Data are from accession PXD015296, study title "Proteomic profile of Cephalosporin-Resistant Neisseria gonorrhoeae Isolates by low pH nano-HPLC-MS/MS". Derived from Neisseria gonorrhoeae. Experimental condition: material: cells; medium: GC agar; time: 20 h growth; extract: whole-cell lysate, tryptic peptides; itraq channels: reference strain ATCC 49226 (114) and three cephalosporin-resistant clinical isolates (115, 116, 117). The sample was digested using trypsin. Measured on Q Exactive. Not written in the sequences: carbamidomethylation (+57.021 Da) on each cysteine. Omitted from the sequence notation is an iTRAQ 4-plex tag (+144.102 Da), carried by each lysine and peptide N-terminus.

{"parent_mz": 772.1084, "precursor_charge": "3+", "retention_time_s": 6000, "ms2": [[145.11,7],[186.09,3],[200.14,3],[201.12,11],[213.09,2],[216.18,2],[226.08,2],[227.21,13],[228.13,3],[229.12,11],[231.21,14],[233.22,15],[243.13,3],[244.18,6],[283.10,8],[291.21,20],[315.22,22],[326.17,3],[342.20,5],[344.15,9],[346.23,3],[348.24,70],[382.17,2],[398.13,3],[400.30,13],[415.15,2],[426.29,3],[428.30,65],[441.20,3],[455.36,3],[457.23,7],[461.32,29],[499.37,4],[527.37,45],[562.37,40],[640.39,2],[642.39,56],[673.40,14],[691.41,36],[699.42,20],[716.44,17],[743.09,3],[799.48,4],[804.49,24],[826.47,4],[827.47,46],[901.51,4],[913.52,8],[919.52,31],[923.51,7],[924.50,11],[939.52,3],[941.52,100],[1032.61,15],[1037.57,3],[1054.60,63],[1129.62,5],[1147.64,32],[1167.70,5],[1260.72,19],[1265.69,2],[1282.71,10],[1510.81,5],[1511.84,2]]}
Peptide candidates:
#1 VAIVDGQNLLDLDIETLGK: 0.99
PTMs: only the fixed ones
Formula: C97[13C]6H176N24[15N]2O33
Calculated mass: 2313.3035 Da
Mass error: -0.1 ppm
Bonds covered: 18 of 18
Precursor neutral mass: 2313.303 Da
Marked peaks: cleaved tag 145.11, internal GQ 186.09, internal NL-CO 200.14, internal LD-CO 201.12, a1 216.18, internal NL 228.13, internal LD 229.12, internal IE 243.13, b1 244.18, y1 291.21, b2 315.22, internal LLD 342.20, internal DLD 344.15, y2 348.24, a3 400.30, internal DGQN 415.15, b3 428.30, internal LDLD 457.23, y3 461.32, a4 499.37, b4 527.37, y4 562.37, b5 642.39, y5-H2O 673.40, y5 691.41, b6 699.42, a7 799.48, y6 804.49, b7 827.47, y7-H2O 901.51, a8 913.52, y7 919.52, b8-H2O 923.51, b8-NH3 924.50, b8 941.52, y8 1032.61, b9-NH3 1037.57, b9 1054.60, y9-H2O 1129.62, y9 1147.64, b10 1167.70, y10 1260.72, b11-NH3 1265.69, b11 1282.71, b13 1510.81